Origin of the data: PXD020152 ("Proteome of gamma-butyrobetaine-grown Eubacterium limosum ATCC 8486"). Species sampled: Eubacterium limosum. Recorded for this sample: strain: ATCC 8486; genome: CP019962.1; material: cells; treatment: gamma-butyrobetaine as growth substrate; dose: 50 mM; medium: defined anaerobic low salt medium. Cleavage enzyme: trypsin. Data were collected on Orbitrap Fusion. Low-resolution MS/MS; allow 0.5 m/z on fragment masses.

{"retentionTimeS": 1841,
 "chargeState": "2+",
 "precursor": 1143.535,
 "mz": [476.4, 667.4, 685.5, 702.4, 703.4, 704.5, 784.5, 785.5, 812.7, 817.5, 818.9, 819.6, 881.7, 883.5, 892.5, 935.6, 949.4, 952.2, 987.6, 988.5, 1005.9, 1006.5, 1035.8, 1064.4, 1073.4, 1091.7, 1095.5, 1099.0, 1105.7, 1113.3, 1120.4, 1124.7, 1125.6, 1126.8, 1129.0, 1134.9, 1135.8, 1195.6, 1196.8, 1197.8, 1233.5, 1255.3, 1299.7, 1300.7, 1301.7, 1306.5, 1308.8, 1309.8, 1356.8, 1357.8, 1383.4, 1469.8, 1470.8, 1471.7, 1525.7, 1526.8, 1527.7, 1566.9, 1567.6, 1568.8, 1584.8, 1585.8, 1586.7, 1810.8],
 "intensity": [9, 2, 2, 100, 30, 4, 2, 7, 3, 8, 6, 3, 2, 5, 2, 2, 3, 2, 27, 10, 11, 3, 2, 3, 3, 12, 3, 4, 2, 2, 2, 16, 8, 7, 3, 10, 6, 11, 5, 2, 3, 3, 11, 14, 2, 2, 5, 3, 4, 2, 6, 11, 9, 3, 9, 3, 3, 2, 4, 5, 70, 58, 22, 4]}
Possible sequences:
1) FENIEQGC(cam)LAHGIDPEAMVR: 99%
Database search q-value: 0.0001 | Protein match: DUF1858 domain-containing protein (B2M23_14835, A0AAC9QW54) | Protein positions: 39-58 | Species: Eubacterium limosum | Precursor neutral mass: 2285.055 Da | Order not fixed by the main ion series: F1-E2, N3-Q6, G7-C8, P15-E16, A17-R20
Ions assigned: 476.4 y4; 685.5 y6-NH3; 702.4 y6; 703.4 y6 isotope; 817.5 y7; 987.6 y9; 988.5 y9 isotope; 1005.9 y18++; 1091.7 b9; 1124.7 y10; 1125.6 y10 isotope; 1134.9 precursor-H2O++; 1195.6 y11; 1299.7 b11; 1308.8 y12; 1309.8 y12 isotope; 1356.8 b12; 1357.8 b12 isotope; 1469.8 b13; 1470.8 b13 isotope; 1525.7 y14; 1526.8 y14 isotope; 1566.9 b14-H2O; 1584.8 b14; 1585.8 b14 isotope; 1810.8 b16